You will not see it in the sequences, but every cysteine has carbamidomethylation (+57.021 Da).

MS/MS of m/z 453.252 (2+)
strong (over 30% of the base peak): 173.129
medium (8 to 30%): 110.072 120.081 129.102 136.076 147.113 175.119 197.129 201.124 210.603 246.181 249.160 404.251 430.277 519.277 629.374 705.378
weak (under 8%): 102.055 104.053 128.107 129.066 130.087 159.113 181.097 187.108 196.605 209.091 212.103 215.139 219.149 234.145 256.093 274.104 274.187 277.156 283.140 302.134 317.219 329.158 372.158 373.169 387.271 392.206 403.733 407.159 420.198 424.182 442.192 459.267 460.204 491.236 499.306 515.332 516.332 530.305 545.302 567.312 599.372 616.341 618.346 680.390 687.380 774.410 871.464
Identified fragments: 129.102 y(1)-H2O; 130.087 y(1)-NH3; 147.113 y(1); 173.129 a(2); 201.124 b(2); 246.181 y(2); 256.093 int. DSA-H2O; 274.104 int. DSA; 302.134 int. SVD; 317.219 y(3); 404.251 y(4); 519.277 y(5); 618.346 y(6); 705.378 y(7)
Candidate peptides:
  SLSVDSAVK [99%]
Mods: none | Share of listed intensity explained: 43% | Cleavages seen: 7 of 8 | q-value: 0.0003 | Source protein: Uncharacterized protein (CHLRE_09g393954v5, A8J098) | Protein positions: 200-208 | Organism: Chlamydomonas reinhardtii | Neutral mass: 904.489 Da | Order not fixed by the main ion series: S1-L2

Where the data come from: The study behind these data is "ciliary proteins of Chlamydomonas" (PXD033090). Organism of origin: Chlamydomonas reinhardtii. Recorded for this sample: strain: 21gr (CC-1690, mt+); genotype: wild type; material: cilia. Enzymatic digestion was performed using trypsin. These are HCD spectra acquired on Q Exactive HF.